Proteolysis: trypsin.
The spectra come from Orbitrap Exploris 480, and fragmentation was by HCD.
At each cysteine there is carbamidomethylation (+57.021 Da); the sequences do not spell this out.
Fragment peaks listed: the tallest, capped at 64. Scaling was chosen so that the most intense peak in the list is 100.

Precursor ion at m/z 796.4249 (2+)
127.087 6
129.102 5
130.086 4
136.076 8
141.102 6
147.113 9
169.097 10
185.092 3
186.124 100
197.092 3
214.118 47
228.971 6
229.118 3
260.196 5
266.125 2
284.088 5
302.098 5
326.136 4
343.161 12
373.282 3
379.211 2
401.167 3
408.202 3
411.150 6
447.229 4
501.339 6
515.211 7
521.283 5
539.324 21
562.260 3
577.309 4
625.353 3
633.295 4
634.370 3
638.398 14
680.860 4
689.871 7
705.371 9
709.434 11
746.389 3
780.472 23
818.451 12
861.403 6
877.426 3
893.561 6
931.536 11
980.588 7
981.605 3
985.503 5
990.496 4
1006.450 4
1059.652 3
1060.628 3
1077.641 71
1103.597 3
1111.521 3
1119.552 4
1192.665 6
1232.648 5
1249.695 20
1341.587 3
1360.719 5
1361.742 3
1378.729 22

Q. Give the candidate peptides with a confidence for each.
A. NVEGDPSIAAHQIIK
Conf.: very high

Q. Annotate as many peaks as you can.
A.
147.113  y1
260.196  y2
373.282  y3
501.339  y4
638.398  y5
709.434  y6
780.472  y7
893.561  y8
980.588  y9
1077.641  y10
539.324  y10(2+)
1192.665  y11
1249.695  y12
625.353  y12(2+)
1378.729  y13
689.871  y13(2+)
214.118  b2
343.161  b3
515.211  b5
129.102  y1-18
130.086  y1-17
1360.719  y13-18
680.860  y13-18(2+)
197.092  b2-17
326.136  b3-17
186.124  a2
185.092  internal PS
229.118  internal VE
266.125  internal HQ
284.088  internal EGD-18
302.098  internal EGD
379.211  internal HQI
401.167  internal VEGD
408.202  internal AAHQ
577.309  internal PSIAAH

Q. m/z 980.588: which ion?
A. Peak at m/z 980.588, assigned y9: the last 9 residues (SIAAHQIIK), charge 1+.